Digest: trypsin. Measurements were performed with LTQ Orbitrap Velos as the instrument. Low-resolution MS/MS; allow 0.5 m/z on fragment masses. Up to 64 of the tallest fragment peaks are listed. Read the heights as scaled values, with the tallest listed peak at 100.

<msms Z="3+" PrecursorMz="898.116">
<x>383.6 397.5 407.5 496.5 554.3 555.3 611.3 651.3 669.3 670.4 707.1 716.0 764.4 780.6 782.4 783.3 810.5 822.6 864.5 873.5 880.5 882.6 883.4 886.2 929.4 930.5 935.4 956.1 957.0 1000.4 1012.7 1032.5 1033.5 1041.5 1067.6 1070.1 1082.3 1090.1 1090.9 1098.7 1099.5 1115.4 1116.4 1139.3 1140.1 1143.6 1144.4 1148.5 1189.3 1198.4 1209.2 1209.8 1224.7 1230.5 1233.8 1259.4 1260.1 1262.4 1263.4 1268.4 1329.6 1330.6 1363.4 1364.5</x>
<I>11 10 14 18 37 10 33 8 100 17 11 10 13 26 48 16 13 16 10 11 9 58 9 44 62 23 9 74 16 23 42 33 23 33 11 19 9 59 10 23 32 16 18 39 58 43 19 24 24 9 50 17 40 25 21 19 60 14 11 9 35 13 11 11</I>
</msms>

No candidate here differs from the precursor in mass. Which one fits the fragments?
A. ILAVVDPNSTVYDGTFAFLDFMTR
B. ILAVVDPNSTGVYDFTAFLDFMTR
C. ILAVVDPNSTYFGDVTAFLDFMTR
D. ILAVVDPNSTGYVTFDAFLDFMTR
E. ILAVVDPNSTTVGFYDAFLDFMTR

D, sequence ILAVVDPNSTGYVTFDAFLDFMTR.

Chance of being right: 0.99
Fragment matches: 554.3: y4, 669.3: y5, 782.4: y6, 929.4: y7, 1000.4: y8, 1115.4: y9, 1262.4: y10, 1041.5: y18++, 1148.5: y20++, 1233.8: y22++, 611.3: b6, 1067.6: b11, 1329.6: b13, 716.0: b14++, 882.6: b17++, 956.1: b18++, 1012.7: b19++, 1070.1: b20++, 1143.6: b21++, 1209.2: b22++, 1260.1: b23++, 651.3: y5-H2O, 764.4: y6-H2O, 707.1: b14-H2O++, 780.6: b15-H2O++, 873.5: b17-H2O++, 555.3: y4 isotope, 670.4: y5 isotope, 783.3: y6 isotope, 930.5: y7 isotope, 1263.4: y10 isotope, 1330.6: b13 isotope